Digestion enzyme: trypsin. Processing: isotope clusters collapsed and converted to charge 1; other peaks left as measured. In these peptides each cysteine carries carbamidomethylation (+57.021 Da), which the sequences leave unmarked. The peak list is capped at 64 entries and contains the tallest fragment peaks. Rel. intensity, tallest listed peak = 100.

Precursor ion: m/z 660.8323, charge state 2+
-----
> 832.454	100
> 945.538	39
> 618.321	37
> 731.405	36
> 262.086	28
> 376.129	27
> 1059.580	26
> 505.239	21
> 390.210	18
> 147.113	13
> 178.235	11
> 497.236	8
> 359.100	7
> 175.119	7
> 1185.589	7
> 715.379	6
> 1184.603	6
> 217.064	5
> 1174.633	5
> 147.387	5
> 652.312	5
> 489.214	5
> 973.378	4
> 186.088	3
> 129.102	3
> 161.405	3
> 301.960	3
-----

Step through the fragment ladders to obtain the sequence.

The precursor at m/z 660.8323, charge 2+, has a neutral mass of 1319.650 Da.

Series: y; read from: C-terminus; start: water plus a proton (19.018):
y1 175.119: +156.101 = R
y3 390.210: +215.091 = tentatively N + T, or Q + S, order unknown
y4 505.239: +115.029 = D
y5 618.321: +113.082 = L/I
y6 731.405: +113.084 = L/I
y7 832.454: +101.049 = T
y8 945.538: +113.084 = L/I
y9 1059.580: +114.042 = N
The gap from the last y ion to the whole peptide (MH+) is 261.08, which corresponds to tentatively C(+57.02) + T, or M(+15.99) + N, order unknown

Here is the b series, read from the N-terminus and starting from a proton (1.007):
b2 262.086: +261.079 = tentatively C(+57.02) + T, or M(+15.99) + N, order unknown
b3 376.129: +114.043 = N
b4 489.214: +113.085 = L/I

These singly charged ions give only part of the sequence: (261.079 Da)NLTLLD(215.091 Da)R. L = Leu or Ile.

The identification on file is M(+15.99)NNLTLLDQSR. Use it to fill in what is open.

M(+15.99)N accounts for the 261.079 gap (calc. 261.078).
QS accounts for the 215.091 gap (calc. 215.091).
Total: 1319.650 Da calculated, 1319.650 Da from the precursor.

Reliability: very high
Fragment ions: y1 (175.12); b2 (262.09); b3-NH3 (359.10); b3 (376.13); y3 (390.21); b4 (489.21); y4 (505.24); y5 (618.32); y6 (731.41); y7 (832.45); y8 (945.54); y9 (1059.58)